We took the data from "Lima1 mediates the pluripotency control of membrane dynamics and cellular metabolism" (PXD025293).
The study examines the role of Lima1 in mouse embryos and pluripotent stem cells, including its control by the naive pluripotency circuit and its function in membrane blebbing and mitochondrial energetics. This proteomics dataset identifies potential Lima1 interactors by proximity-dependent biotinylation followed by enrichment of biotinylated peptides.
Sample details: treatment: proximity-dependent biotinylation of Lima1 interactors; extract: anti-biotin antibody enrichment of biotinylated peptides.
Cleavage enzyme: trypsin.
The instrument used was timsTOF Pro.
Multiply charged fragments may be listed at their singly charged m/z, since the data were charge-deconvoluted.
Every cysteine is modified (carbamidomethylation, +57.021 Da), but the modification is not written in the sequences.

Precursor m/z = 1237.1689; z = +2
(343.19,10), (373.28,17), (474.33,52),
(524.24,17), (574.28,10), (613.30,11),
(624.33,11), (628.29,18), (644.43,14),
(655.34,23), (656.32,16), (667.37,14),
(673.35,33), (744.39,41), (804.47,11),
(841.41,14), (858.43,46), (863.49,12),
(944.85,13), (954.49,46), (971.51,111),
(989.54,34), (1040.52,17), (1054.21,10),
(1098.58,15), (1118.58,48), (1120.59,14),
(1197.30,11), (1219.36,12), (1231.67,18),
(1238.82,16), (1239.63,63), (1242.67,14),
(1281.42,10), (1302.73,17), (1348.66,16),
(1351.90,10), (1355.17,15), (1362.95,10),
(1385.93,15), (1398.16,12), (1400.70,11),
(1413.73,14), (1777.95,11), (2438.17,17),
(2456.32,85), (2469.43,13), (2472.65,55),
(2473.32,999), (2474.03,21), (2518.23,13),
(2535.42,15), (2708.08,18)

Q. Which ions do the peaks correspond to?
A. 373.28 (y3), 474.33 (y4), 644.43 (y6), 989.54 (y9), 1118.58 (y10), 1231.67 (y11), 673.35 (b7), 744.39 (b8), 858.43 (b9), 971.51 (b10), 1242.67 (b13), 655.34 (b7-H2O), 656.32 (b7-NH3), 841.41 (b9-NH3), 954.49 (b10-NH3), 2473.32 (precursor)

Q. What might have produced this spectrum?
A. VNTSSALANISLALEQGCAVTLLK
Probability: 99%
Other possibilities: nothing close